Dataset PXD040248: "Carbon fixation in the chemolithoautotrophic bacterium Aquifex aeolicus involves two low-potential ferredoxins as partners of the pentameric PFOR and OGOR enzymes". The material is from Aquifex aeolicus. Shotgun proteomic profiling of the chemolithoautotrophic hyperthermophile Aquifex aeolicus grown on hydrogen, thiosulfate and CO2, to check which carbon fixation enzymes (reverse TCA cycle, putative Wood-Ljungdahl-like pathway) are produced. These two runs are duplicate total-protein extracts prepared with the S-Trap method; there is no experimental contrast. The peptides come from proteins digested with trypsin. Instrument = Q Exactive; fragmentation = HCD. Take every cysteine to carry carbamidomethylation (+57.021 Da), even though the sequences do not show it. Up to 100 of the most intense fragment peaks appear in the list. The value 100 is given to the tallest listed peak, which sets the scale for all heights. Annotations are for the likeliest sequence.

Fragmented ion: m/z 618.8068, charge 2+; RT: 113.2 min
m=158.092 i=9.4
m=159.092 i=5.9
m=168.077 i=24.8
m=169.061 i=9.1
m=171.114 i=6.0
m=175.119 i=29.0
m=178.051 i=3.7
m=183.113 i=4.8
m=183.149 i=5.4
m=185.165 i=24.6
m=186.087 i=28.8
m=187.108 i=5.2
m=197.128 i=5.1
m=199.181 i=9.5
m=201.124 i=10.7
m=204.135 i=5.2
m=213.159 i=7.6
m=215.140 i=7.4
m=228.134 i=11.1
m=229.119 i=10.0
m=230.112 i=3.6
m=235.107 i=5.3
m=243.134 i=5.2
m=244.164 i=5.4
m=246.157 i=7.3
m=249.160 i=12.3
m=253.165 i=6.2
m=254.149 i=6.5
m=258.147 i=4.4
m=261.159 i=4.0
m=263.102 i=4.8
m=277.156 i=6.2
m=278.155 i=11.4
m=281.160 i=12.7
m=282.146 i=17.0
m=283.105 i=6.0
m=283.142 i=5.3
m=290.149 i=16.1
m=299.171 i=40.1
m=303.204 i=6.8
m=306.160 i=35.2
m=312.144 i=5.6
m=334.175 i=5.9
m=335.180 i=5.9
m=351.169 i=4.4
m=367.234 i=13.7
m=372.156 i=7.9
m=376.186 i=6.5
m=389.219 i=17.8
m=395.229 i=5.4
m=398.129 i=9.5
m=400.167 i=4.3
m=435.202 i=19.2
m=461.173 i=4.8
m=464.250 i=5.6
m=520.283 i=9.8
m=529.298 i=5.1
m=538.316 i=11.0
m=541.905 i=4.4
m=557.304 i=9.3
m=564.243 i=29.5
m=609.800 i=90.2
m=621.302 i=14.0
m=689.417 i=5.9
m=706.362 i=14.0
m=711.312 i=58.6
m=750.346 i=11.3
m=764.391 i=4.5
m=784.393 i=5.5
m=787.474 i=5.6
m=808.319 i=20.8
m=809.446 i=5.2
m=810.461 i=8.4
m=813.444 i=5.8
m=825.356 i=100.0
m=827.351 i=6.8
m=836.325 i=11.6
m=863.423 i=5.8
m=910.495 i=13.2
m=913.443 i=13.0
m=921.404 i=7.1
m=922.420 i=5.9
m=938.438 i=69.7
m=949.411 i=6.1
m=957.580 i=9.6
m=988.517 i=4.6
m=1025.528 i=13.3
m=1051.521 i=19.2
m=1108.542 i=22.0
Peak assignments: a2 (158.092) | b2-H2O (168.077) | b2-NH3 (169.061) | int(GL) (171.114) | y1 (175.119) | b2 (186.087) | int(LN) (228.134) | b3-H2O (281.160) | b3-NH3 (282.146) | b3 (299.171) | y2 (306.160) | b4-NH3 (395.229) | y3 (435.202) | y4 (564.243) | p-H2O++ (609.800) | y5 (711.312) | b7-H2O (784.393) | y6 (825.356) | b8-H2O (913.443) | y7-NH3 (921.404) | y7 (938.438) | y8 (1051.521) | y9 (1108.542)
Interpretation: QGLLNFEEMR - 99%
Molecular formula: C53H85N15O17S
Error: +1.8 ppm
Backbone bonds with an ion: 9 of 9
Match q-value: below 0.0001
From protein: ATP-dependent Clp protease (clpC, O67325)
Neutral mass: 1235.599 Da